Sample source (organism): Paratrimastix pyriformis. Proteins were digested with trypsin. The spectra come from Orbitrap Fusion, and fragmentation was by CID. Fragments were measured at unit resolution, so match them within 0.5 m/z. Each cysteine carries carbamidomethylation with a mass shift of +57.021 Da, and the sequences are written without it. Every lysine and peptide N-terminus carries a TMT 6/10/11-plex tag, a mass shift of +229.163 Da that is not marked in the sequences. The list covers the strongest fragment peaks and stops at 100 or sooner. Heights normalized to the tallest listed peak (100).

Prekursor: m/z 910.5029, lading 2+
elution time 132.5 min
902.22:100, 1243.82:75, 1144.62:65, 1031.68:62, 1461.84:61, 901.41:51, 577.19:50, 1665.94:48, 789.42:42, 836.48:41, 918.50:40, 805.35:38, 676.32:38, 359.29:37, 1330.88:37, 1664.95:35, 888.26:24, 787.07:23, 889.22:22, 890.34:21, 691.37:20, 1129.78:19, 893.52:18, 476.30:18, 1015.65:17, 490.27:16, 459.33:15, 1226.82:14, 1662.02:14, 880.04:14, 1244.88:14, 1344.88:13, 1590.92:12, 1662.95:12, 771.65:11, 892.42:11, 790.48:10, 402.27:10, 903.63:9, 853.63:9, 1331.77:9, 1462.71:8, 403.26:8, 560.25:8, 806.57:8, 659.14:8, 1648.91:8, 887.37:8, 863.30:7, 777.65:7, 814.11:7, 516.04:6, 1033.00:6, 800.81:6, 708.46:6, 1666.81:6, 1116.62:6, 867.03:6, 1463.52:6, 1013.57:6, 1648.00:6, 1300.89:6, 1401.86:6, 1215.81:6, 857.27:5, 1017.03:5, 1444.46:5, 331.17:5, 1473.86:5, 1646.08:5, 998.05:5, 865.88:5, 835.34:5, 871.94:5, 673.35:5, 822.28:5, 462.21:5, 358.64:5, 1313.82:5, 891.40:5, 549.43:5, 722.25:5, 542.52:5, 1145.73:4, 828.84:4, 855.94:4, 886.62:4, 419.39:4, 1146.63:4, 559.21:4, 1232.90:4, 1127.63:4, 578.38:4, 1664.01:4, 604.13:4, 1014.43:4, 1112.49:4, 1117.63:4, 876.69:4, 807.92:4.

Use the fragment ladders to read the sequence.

Precursor m/z = 910.5029, charge = 2+, neutral mass = 1818.991 Da.

y ions: C-terminus first, starting mass water plus a proton (19.018):
y(n) 419.39: +400.37 = an unresolved gap
y(n) 476.30: +56.91 = G
y(n) 676.32: +200.02 = a gap that may be A + E, or L/I + S, or T + V (this step gives no order)
y(n) 789.42: +113.10 = L/I
y(n) 1015.65: +226.23 = a gap that may be E + P, or L/I + L/I (this step gives no order)
y(n) 1129.78: +114.13 = N
y(n) 1243.82: +114.04 = N
y(n) 1330.88: +87.06 = S
y(n) 1461.84: +130.96 = M
Step from the final y ion to the whole peptide (MH+): 358.16 = E with the terminal +229.16

From the N-terminus, the b series, with one proton (1.007) as its origin:
b1 359.29: +358.28 = E with the terminal +229.16
b2 490.27: +130.98 = M
b4 691.37: +201.10 = a gap that may be N + S (this step gives no order)
b5 805.35: +113.98 = N
b6 918.50: +113.15 = L/I
b7 1031.68: +113.18 = L/I
b8 1144.62: +112.94 = L/I
b10 1344.88: +200.26 = a gap that may be A + E, or L/I + S, or T + V (this step gives no order)
b11 1401.86: +56.98 = G
b13 1646.08: +244.22 = a gap that may be D + E, or F + P, or L/I + M, or M(+15.99) + P (this step gives no order)
Remainder from the last b ion to MH+ minus water: 155.91 = R

The steps fix EMSNNLLL[200.26 Da]G[244.22 Da]R, where a mass stands for residues that they leave open. Leu and Ile weigh the same, so both are written L.

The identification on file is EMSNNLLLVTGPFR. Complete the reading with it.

VT accounts for the 200.26 gap (calc. 200.116).
PF accounts for the 244.22 gap (calc. 244.121).
Peptide mass: 1818.986 Da (calculated).

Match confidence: 99%
Annotation: 331.17 is a1, 359.29 is b1, 402.27 is y3-NH3, 419.39 is y3, 459.33 is y4-NH3, 462.21 is a2, 476.30 is y4, 490.27 is b2, 549.43 is a3, 560.25 is y5-NH3 or b3-NH3, 577.19 is b3 or y5, 673.35 is b4-H2O, 676.32 is y6, 691.37 is b4, 789.42 is y7, 790.48 is y7 isotope, 805.35 is b5, 901.41 is precursor-H2O²⁺, 918.50 is b6, 1013.57 is b7-H2O, 1015.65 is y9, 1031.68 is b7, 1116.62 is a8, 1127.63 is b8-NH3, 1129.78 is y10, 1144.62 is b8, 1145.73 is b8 isotope, 1215.81 is a9, 1226.82 is y11-NH3 or b9-NH3, 1243.82 is y11, 1244.88 is y11 isotope, 1313.82 is y12-NH3, 1330.88 is y12, 1331.77 is y12 isotope, 1344.88 is b10, 1401.86 is b11, 1461.84 is y13, 1462.71 is y13 isotope, 1646.08 is b13